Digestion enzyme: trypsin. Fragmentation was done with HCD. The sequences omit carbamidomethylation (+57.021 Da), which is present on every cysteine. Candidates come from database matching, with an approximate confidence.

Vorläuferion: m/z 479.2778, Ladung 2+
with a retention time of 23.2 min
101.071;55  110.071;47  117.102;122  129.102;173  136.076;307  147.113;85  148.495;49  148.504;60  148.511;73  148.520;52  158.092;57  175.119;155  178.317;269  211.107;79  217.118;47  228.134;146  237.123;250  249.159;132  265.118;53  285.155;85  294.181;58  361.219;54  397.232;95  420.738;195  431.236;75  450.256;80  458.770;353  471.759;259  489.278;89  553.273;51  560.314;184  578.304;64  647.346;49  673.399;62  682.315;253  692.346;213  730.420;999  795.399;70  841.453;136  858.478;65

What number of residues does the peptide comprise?
It contains 9 residues.

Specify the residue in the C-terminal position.
Arginine (R).

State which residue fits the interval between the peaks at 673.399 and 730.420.
The gap equals 57.021 and corresponds to glycine (G), which has a residue mass of 57.021.

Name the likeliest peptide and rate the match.
VQGLAQVSR [high]

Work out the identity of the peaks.
ion	m/z
y1	175.119
y3	361.219
y4	489.278
y5	560.314
y6	673.399
y7	730.420
y8	858.478
b2	228.134
b3	285.155
y1-17	158.092
y8-17	841.453
y8-18^2	420.738
b2-17	211.107
Q immonium	101.071